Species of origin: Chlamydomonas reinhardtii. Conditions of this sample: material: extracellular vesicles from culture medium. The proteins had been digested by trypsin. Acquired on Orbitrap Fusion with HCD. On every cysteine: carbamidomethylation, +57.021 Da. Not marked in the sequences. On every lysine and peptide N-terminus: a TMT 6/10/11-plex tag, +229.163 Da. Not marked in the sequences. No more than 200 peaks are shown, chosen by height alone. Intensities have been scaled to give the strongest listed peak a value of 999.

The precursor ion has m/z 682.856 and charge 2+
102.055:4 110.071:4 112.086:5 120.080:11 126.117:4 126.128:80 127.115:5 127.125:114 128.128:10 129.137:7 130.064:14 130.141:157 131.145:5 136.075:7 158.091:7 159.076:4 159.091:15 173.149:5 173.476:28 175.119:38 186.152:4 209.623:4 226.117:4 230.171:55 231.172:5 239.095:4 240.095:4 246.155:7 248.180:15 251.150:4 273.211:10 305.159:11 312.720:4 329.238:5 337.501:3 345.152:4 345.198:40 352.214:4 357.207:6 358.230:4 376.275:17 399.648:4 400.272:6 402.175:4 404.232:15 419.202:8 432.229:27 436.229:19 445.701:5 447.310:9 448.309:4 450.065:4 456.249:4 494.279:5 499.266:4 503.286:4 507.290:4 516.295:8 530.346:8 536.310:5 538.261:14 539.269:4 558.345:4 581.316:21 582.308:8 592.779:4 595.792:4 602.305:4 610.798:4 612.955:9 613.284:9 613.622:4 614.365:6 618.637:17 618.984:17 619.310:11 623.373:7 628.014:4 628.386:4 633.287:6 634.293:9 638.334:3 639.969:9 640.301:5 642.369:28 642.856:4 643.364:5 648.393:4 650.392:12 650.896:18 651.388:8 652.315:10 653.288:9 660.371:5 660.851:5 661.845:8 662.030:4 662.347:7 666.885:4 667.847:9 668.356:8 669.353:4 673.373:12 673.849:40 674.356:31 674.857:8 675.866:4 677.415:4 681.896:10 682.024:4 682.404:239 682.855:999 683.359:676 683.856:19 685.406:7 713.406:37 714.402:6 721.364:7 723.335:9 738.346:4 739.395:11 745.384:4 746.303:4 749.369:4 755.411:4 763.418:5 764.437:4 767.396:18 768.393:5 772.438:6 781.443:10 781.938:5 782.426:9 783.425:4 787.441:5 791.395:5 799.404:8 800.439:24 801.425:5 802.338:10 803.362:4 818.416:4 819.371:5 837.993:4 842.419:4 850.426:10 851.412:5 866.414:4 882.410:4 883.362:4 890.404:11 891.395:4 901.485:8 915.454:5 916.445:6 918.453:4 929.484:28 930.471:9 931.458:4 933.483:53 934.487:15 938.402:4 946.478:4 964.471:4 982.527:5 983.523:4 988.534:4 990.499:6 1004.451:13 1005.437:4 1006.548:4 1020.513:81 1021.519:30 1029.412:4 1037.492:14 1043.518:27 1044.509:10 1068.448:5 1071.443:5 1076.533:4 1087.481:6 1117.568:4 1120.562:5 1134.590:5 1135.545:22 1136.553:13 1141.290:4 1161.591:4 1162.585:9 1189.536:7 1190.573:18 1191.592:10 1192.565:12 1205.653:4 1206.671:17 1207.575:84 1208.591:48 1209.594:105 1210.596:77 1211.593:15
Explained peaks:
* 175.119 = y1
* 436.229 = y3
* 652.315 = y5
* 723.335 = y6
* 933.483 = y8
* 1020.513 = y9
* 345.198 = b1
* 432.229 = b2
* 642.369 = b4
* 713.406 = b5
* 800.439 = b6
* 929.484 = b7
* 1043.518 = b8
* 1190.573 = b9
* 158.091 = y1-NH3
* 305.159 = y2-NH3
* 419.202 = y3-NH3
* 634.293 = y5-H2O
* 818.416 = y7-H2O
* 915.454 = y8-H2O
* 916.445 = y8-NH3
* 782.426 = b6-H2O
* 404.232 = a2
* 685.406 = a5
* 772.438 = a6
* 901.485 = a7
* 673.849 = precursor-H2O++
* 682.855 = precursor++
* 102.055 = Imm-E
* 112.086 = Imm-R-NH3
* 120.080 = Imm-F
* 230.171 = intact tag
* 126.117 = reporter
* 126.128 = reporter
* 127.125 = reporter
* 128.128 = reporter
* 129.137 = reporter
* 130.141 = reporter
* 131.145 = reporter
* 231.172 = intact tag isotope
* 674.356 = precursor-H2O++ isotope
* 674.857 = precursor-H2O++ 2nd isotope
* 683.359 = precursor++ isotope
* 683.856 = precursor++ 2nd isotope
* 783.425 = b6-H2O isotope
* 934.487 = y8 isotope
* 1021.519 = y9 isotope
Best match: DSPLASENFR 0.99
Calculated monoisotopic mass: 1363.6935 Da
Explained intensity: 64%
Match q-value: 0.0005
Protein match: PPIase cyclophilin-type domain-containing protein (CHLRE_10g460650v5, A0A2K3DBU5)
Stretches of unproven order: P3-L4